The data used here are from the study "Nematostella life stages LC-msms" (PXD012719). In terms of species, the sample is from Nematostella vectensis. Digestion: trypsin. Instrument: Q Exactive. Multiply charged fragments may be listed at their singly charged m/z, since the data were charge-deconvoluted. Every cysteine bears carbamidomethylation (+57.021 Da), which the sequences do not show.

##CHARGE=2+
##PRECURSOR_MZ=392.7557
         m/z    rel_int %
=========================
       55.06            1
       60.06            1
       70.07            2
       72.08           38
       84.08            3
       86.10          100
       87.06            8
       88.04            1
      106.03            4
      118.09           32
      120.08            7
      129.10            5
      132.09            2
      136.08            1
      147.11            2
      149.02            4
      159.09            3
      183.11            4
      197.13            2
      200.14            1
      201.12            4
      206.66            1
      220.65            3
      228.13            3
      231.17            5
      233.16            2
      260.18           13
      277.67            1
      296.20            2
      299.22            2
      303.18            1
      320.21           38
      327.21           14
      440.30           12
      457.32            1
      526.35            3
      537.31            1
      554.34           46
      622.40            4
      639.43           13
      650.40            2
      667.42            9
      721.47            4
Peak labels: 118.09 = y1; 231.17 = y2; 327.21 = b3; 440.30 = b4; 220.65 = b4++; 554.34 = b5; 277.67 = b5++; 667.42 = b6; 537.31 = b5-NH3; 650.40 = b6-NH3; 299.22 = a3; 526.35 = a5; 639.43 = a6; 200.14 = int. LN-CO; 228.13 = int. LN; 72.08 = imm V; 86.10 = imm L/I; 87.06 = imm N
Candidates:
1. RGILNLV: good, 85%
Formula: C35H65N11O9
Error: +0.2 ppm
Intensity explained: 72%
Backbone bonds with an ion: 4 of 6
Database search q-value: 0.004
From protein: Vitellogenin (NEMVEDRAFT_v1g205229, A7S177)
Location: 205-211
Neutral mass: 783.497 Da
Peptide ends: one end was not made by the enzyme